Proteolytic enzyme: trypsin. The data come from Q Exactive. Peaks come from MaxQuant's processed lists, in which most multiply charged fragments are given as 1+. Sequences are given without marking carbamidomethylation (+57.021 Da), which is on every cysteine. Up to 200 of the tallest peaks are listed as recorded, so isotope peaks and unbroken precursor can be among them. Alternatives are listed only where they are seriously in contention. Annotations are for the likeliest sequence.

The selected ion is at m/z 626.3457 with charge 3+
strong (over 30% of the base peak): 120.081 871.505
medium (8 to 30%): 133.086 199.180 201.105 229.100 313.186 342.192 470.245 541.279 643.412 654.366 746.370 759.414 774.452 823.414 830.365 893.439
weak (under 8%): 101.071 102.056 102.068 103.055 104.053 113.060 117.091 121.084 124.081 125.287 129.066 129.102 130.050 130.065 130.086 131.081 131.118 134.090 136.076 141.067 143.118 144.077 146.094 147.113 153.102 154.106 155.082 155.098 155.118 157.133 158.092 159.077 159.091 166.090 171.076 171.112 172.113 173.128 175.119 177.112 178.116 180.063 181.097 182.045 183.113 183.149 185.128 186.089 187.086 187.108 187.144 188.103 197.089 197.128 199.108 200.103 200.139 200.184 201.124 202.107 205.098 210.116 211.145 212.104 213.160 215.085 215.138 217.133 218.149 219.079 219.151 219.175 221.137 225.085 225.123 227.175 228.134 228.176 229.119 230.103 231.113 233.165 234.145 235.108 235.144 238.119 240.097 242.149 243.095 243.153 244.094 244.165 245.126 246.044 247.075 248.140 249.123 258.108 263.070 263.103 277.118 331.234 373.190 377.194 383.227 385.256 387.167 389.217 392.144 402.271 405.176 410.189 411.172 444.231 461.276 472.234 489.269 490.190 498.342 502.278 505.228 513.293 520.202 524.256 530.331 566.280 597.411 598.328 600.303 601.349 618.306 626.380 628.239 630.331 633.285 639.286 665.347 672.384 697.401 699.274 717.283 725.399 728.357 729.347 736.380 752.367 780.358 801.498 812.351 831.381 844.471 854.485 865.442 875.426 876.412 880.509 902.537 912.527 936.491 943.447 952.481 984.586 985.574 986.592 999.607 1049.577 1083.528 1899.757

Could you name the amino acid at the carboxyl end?
K (lysine).

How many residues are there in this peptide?
Residues: 16.

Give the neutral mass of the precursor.
Evaluating 3 × (m/z − 1.00728) gives 1876.015 Da.

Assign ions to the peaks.
147.11 → y1 +K
218.15 → y2 +A
331.23 → y3 +I
402.27 → y4 +A
530.33 → y5 +Q
643.41 → y6 +L
774.45 → y7 +M
871.51 → y8 +P
984.59 → y9 +L
227.18 → b2 +LL
489.27 → b4 +DF
618.31 → b5 +E
746.37 → b6 +Q
893.44 → b7 +F
129.10 → y1-18
130.09 → y1-17
200.14 → y2-18
201.12 → y2-17
854.49 → y8-17
759.41 → y13-18^2
600.30 → b5-18
728.36 → b6-18
729.35 → b6-17
875.43 → b7-18
876.41 → b7-17
199.18 → a2
461.28 → a4
865.44 → a7
157.13 → int AI-28
183.15 → int LP-28
185.13 → int AI
200.10 → int QA
201.11 → int PM-28
211.15 → int LP
229.10 → int PM
229.12 → int LD
235.11 → int DF-28
240.10 → int EQ-18
242.15 → int LQ
249.12 → int FE-28
258.11 → int EQ
263.10 → int DF
277.12 → int FE
313.19 → int LQA
373.19 → int MLQ
387.17 → int FEQ-18
389.22 → int QFL
392.14 → int DFE
405.18 → int FEQ
470.25 → int PMLQ
505.23 → int LDFE
520.20 → int DFEQ
541.28 → int PMLQA
654.37 → int PMLQAI
101.07 → Q immonium
102.06 → E immonium
104.05 → M immonium
120.08 → F immonium
121.08 → F immonium iso1
200.18 → a2 iso1
202.11 → int PM-28 iso1
219.15 → y2 iso1
228.18 → b2 iso1
230.10 → int PM iso1
243.15 → int LQ iso1

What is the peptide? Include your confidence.
LLDFEQFLPMLQAIAK, 99%

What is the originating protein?
Uncharacterized protein isoform X1 (wu:fa98e09, A0A8M9PKL9), residues 122 to 137 (shared; other genes: 5).

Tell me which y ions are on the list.
y1, y2, y3, y4, y5, y6, y7, y8 and y9.

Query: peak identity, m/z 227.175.
Assignment for m/z 227.175: b2, i.e. the first 2 residues (LL), charge 1+.

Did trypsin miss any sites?
Count: 0.